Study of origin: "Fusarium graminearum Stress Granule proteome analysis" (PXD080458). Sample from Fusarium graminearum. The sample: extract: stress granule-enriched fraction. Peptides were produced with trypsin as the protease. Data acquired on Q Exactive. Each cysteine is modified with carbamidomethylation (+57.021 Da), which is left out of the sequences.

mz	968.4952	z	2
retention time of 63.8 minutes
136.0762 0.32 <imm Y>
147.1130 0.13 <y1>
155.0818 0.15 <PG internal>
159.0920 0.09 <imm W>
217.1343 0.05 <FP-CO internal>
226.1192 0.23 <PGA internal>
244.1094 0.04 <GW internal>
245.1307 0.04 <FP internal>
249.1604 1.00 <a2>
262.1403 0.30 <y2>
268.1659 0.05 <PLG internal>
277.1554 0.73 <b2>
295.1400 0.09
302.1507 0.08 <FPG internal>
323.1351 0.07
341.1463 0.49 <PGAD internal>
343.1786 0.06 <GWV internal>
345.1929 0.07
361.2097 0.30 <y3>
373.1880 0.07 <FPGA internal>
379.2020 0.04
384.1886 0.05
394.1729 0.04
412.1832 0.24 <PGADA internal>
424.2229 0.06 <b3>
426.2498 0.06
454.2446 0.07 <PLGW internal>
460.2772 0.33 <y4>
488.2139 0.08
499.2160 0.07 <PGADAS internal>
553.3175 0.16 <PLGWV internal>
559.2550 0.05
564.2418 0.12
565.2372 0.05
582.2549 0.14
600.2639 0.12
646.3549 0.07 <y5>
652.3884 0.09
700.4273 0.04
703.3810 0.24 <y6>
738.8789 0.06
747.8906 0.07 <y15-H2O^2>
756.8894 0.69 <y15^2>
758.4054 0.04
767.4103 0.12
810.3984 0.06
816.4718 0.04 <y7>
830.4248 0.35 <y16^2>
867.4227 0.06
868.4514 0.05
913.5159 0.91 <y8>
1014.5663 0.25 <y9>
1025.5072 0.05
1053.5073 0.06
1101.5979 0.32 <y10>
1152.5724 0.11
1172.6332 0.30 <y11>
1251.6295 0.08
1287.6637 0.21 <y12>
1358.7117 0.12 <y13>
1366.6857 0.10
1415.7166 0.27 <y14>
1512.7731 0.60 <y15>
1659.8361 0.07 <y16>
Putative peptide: YIFPGADASTPLGWVVDK
Posterior probability: 0.99
Close rivals: -
Mods: none; Calculated monoisotopic mass: 1934.9778 Da; Mass error: -1.0 ppm; Intensity explained: 83%; Measured neutral mass: 1934.976 Da; Residues the ladder does not order: Y1-I2